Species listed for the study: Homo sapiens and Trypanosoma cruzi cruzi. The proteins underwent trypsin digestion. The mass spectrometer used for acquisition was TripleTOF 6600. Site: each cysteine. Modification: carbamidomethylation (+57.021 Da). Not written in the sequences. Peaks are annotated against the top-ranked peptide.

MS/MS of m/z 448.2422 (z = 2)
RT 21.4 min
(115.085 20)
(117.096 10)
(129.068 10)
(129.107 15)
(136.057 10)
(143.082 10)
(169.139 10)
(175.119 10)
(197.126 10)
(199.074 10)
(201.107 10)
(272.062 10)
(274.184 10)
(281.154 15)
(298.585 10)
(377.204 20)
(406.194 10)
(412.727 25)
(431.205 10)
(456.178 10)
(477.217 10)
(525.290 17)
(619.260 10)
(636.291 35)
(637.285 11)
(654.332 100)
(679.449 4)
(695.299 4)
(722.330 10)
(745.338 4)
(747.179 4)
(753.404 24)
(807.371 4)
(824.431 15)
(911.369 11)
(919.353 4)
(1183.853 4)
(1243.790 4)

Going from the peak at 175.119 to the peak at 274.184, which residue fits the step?
That is a gap of 99.065, so it matches valine (V) (residue mass 99.068).

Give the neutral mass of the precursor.
Neutral mass: 894.470 Da; formula: (m/z − 1.00728) × 2.

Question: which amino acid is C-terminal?
R (arginine).

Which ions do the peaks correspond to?
y(1)	175.119
y(2)	274.184
y(4)	525.290
y(5)	654.332
y(6)	753.404
y(6)²⁺	377.204
y(7)	824.431
y(7)²⁺	412.727
b(2)	143.082
a(2)	115.085

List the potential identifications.
AAVENHVR (high, 99%)

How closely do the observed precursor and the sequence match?
m/z (calc) = 448.2409; error = +3.0 ppm.

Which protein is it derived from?
Ribose-5-phosphate isomerase (RPIA, P49247, Homo sapiens), residues 88 to 95.

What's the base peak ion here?
m/z 654.332 is identified as y(5), representing the last 5 residues (ENHVR), charge 1+.

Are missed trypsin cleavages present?
Zero missed sites.